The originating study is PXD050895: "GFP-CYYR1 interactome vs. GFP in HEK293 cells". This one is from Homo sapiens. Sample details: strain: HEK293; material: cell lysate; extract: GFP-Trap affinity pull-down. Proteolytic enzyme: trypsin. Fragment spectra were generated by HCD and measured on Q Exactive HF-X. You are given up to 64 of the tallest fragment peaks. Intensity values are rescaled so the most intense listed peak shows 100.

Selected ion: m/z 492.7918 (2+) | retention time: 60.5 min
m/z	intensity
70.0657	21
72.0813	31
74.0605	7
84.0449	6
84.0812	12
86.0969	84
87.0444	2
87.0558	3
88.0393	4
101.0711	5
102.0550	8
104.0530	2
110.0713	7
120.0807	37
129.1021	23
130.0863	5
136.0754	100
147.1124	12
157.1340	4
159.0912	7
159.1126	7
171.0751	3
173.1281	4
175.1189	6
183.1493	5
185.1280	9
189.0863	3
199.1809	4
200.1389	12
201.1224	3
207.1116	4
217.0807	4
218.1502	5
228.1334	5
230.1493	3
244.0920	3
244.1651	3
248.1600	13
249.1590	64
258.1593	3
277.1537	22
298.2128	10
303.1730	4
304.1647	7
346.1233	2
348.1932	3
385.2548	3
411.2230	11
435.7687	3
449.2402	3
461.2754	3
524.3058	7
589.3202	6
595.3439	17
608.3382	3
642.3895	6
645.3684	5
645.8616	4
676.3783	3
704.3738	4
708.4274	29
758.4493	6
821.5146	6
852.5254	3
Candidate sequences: {"YLIALYTK": "99%"}
Modified residues: none
Calculated mass: 983.5692 Da
Precursor mass error: -0.1 ppm
Matched intensity: 63%
Backbone bonds with an ion: 7 of 7
Taxon: Homo sapiens
Fragment ions: 147.11 [y1], 248.16 [y2], 411.22 [y3], 524.31 [y4], 595.34 [y5], 708.43 [y6], 821.51 [y7], 277.15 [b2], 461.28 [b4], 129.10 [y1-H2O], 130.09 [y1-NH3], 230.15 [y2-H2O], 249.16 [a2], 157.13 [int IA-CO], 185.13 [int IA], 298.21 [int LIA], 348.19 [int ALY], 449.24 [int ALYT], 74.06 [T immonium], 84.08 [K-NH3 immonium], 86.10 [L/I immonium], 136.08 [Y immonium]